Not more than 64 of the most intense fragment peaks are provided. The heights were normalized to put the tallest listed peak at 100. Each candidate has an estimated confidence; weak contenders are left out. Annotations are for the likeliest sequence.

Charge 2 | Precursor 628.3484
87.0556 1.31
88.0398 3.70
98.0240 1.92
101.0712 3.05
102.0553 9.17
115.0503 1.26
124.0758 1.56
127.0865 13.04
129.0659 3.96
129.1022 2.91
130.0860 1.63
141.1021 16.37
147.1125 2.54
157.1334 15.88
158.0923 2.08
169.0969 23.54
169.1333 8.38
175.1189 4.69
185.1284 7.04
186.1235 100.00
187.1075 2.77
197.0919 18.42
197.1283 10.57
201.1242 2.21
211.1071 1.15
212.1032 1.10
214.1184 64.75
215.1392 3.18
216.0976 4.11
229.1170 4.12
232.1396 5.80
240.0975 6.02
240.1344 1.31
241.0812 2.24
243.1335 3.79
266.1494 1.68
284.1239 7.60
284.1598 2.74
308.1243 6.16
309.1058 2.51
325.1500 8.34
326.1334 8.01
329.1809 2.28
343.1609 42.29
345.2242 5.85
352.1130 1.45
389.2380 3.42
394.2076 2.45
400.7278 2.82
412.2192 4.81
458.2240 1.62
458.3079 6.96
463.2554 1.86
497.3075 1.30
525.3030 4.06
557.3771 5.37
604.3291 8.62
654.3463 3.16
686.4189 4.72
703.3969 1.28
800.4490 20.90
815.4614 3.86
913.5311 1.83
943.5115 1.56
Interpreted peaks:
m/z 87.0556: a1
m/z 101.0712: Q immonium
m/z 102.0553: E immonium
m/z 129.1022: y1-H2O
m/z 130.0860: y1-NH3
m/z 147.1125: y1
m/z 169.0969: internal-VS-H2O
m/z 169.1333: internal-PV-CO
m/z 186.1235: a2
m/z 187.1075: internal-VS
m/z 197.0919: b2-NH3
m/z 197.1283: internal-PV
m/z 201.1242: internal-VE-CO
m/z 211.1071: internal-VE-H2O
m/z 214.1184: b2
m/z 215.1392: internal-EI-CO
m/z 216.0976: internal-SQ
m/z 229.1170: internal-VE
m/z 243.1335: internal-EI
m/z 266.1494: internal-PVS-H2O
m/z 284.1598: internal-PVS
m/z 325.1500: b3-H2O
m/z 326.1334: b3-NH3
m/z 329.1809: internal-SQL
m/z 343.1609: b3
m/z 389.2380: y3
m/z 400.7278: y7 2+
m/z 412.2192: internal-PVSQ
m/z 458.2240: internal-SQLE
m/z 525.3030: internal-PVSQL
m/z 604.3291: y5
m/z 654.3463: internal-PVSQLE
m/z 703.3969: y6
m/z 800.4490: y7
m/z 913.5311: y8
First choice: NVEIPVSQLEK (prob. 0.99)
Mods: none
Formula: C55H94N14O19
Calculated monoisotopic mass: 1254.6820 Da
Precursor error: +0.2 ppm
Measured neutral mass: 1254.682 Da
Order not shown by the fragments: N1-V2, S7-Q8, L9-E10
Apparently also in the isolation window: ALEQEEVILGR (2+), giving y1 175.1189, b2 185.1284, y2 232.1396, y3 345.2242, y4 458.3079, y5 557.3771, y6 686.4189, y7 815.4614

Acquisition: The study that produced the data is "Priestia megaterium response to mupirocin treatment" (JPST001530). The material is from Priestia megaterium NBRC 15308 = ATCC 14581. Conditions of this sample: strain: NBRC 15308 (ATCC 14581). The protease used was trypsin. What were the spectra measured on? Q Exactive.